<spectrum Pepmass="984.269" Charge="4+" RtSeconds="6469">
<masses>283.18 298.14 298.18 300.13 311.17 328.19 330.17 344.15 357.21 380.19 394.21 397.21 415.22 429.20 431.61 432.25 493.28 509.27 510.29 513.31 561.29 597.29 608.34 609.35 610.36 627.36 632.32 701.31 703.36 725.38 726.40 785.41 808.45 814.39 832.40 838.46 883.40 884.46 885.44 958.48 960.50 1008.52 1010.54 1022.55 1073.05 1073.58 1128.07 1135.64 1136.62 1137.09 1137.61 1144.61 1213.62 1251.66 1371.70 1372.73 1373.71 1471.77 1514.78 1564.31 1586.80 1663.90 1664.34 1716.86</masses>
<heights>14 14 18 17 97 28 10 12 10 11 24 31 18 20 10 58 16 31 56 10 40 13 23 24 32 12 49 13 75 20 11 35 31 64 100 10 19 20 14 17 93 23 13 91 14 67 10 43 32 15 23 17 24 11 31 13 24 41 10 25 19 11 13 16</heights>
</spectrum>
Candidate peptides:
1) VPTPNVSLVDLVAELDKEVTVEDVNNALKEAAEGDLK, probability 0.99
Mods: none; Formula: C171H285N43O62; Monoisotopic mass: 3933.0470 Da; Share of listed intensity explained: 63%; Bonds covered: 17 of 36; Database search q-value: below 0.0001; Source protein: Glyceraldehyde-3-phosphate dehydrogenase (gap, A0AAX6BS42); Protein positions: 234-270; Species: Priestia megaterium; Precursor neutral mass: 3933.047 Da
Annotated peaks: y4 (432.25), y5 (561.29), y6 (632.32), y7 (703.36), y8 (832.40), y9 (960.50), y10 (1073.58), y11 (1144.61), y14 (1471.77), y15 (1586.80), y18++ (958.48), b3 (298.18), b5 (509.27), b6 (608.34), b8 (808.45), b10 (1022.55), b11 (1135.64), y3-H2O (357.21), y4-NH3 (415.22), y8-H2O (814.39), y21-NH3++ (1128.07), internal-NNA (300.13), internal-PNV (311.17), internal-LVD (328.19), internal-EVT (330.17), internal-VED (344.15), internal-AELD (429.20), internal-PNVSLV (610.36)

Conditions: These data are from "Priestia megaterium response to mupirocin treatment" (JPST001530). Sample origin: Priestia megaterium NBRC 15308 = ATCC 14581. Conditions of this sample: strain: NBRC 15308 (ATCC 14581). Digestion protease: trypsin. MS used: Q Exactive.